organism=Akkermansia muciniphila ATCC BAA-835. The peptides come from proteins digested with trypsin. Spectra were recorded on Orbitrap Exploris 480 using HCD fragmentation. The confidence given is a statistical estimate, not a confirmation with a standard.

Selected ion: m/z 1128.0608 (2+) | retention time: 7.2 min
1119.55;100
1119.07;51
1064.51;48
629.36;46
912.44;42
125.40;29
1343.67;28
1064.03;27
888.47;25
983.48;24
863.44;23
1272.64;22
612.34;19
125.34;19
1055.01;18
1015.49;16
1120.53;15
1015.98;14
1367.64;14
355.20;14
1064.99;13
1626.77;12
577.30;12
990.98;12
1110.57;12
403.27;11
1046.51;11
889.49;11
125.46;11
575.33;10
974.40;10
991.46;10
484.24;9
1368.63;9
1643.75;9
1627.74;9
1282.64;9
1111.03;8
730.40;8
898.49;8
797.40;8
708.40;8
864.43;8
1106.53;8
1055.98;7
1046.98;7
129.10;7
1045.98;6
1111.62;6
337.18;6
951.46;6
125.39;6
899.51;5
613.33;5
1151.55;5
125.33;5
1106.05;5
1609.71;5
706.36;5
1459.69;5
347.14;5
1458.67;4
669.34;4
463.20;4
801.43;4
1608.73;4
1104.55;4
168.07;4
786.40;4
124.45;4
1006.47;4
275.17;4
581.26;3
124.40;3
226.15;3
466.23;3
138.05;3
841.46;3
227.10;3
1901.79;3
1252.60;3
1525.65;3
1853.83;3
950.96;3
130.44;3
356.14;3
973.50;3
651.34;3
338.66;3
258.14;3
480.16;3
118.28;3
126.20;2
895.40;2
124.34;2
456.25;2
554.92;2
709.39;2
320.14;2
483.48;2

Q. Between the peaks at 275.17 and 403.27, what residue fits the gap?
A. The gap is 128.10, which matches lysine (K), residue mass 128.09.

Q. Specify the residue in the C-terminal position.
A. Lysine, i.e. K.

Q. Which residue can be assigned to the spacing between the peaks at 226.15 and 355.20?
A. For a gap of 129.05, the match is glutamate (E), with residue mass 129.04.

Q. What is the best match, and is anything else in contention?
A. KPEEKGQDAPATDSATPEKQK - 99%

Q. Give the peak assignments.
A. 275.17: y2; 403.27: y3; 629.36: y5; 730.40: y6; 888.47: y8; 1104.55: y10; 1272.64: y12; 1343.67: y13; 950.96: y18(2+); 1015.49: y19(2+); 1064.03: y20(2+); 226.15: b2; 355.20: b3; 484.24: b4; 612.34: b5; 797.40: b7; 912.44: b8; 983.48: b9; 1151.55: b11; 1252.60: b12; 1367.64: b13; 1626.77: b16; 990.98: b19(2+); 1055.01: b20(2+); 129.10: y1-H2O; 258.14: y2-NH3; 1006.47: y19-H2O(2+); 337.18: b3-H2O; 466.23: b4-H2O; 651.34: b6-H2O; 895.40: b8-NH3; 1608.73: b16-H2O; 1609.71: b16-NH3; 1045.98: b20-H2O(2+); 1046.51: b20-NH3(2+); 456.25: a4; 1119.07: prec-H2O(2+); 1119.55: prec-NH3(2+); 227.10: int(PE); 951.46: y18(2+) 13C

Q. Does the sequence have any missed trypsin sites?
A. Missed sites: 2, after K5 and K19.

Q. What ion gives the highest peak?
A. m/z 1119.55 represents prec-NH3(2+), namely the whole peptide after loss of ammonia.

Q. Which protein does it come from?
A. Uncharacterized protein (Amuc_1704, B2UMG6), residues 479 to 499.